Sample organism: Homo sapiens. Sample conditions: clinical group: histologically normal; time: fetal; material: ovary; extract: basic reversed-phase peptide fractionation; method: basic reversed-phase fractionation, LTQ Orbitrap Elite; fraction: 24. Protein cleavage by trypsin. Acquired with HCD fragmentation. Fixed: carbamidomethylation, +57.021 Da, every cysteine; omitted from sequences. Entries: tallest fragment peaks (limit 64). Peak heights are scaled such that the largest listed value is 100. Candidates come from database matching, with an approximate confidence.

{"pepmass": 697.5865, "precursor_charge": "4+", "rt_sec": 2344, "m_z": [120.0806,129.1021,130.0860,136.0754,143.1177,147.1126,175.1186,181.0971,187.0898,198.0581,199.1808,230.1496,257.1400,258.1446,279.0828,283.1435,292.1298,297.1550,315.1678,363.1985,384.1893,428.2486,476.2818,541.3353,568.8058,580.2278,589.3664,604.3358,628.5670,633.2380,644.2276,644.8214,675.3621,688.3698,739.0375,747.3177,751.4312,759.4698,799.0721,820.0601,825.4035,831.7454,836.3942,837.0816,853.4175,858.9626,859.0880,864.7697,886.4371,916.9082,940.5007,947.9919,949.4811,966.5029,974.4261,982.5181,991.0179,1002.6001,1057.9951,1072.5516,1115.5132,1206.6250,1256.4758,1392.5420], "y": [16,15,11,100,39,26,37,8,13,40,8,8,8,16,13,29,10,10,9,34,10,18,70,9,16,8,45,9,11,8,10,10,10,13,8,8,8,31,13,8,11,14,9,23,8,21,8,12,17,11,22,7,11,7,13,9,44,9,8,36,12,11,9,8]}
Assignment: M(ox)MNGGHYTYSENRVEKDGLILTSR
ID confidence: low, 60%
Runners-up: MM(ox)NGGHYTYSENRVEKDGLILTSR, low, 40%
Explained peaks (first sequence): 136.0754 is immonium Y, 476.2818 is y4, 589.3664 is y5, 991.0179 is y17(2+), 175.1186 is y1, 1072.5516 is y18(2+), 363.1985 is y3, 759.4698 is y7, 837.0816 is y22(3+), 940.5007 is y16(2+), 858.9626 is y15(2+), 258.1446 is EK internal, 279.0828 is b2, 799.0721 is y21(3+), 644.2276 is b6, 1002.6001 is y9, 580.2278 is b6-CH4SO, 230.1496 is EK-CO internal